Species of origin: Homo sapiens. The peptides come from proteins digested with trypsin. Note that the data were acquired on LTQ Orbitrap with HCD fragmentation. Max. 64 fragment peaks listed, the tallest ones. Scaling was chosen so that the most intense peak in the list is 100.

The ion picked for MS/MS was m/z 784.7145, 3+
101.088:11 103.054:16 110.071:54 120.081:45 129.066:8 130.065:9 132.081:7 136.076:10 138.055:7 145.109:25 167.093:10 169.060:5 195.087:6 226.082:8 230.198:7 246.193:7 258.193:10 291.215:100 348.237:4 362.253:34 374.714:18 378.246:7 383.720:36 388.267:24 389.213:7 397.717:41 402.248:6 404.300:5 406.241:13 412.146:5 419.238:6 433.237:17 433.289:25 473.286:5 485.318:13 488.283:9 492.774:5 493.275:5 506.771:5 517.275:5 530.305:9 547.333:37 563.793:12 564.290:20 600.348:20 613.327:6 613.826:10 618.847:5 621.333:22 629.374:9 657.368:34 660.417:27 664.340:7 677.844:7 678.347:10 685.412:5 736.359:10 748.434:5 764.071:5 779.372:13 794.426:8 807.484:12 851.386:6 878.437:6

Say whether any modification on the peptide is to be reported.
Modified: yes (an iTRAQ 4-plex tag on the N-terminus, deamidation on N4 and an iTRAQ 4-plex tag on K18).

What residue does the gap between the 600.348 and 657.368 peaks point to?
The match is glycine (G): gap 57.020, residue mass 57.021.

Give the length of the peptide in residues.
Number of residues: 18.

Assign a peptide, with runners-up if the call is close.
(+144.10)-ILNN(+0.98)GHAFNVEFDDSQDK(+144.10)
Reliability: very strong

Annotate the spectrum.
y1 291.22
imm(H) 110.07
imm(F) 120.08
b6++ 397.72
b5 657.37
intact tag 145.11
y4 621.33
b4 600.35
b7++ 433.24
b3 485.32
y2 406.24
b9++ 563.79
int. GH-CO 167.09
y5 736.36
b11++ 13C 678.35
b1 258.19
a5 629.37
b6 794.43
b11++ 677.84
a1 230.20
y2-NH3 389.21
b10++ 613.33
y6 851.39
int. GH 195.09
b8++ 506.77
y3-NH3 517.28

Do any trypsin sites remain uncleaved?
It has none.

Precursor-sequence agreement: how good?
The m/z should be 784.7164 in theory, so the error is -2.4 ppm.

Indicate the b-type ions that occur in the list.
b1, b3, b4, b5, b6, b7, b8, b9, b10 and b11.

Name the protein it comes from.
Carbonic anhydrase 2 (CA2, P00918), residues 59 to 76.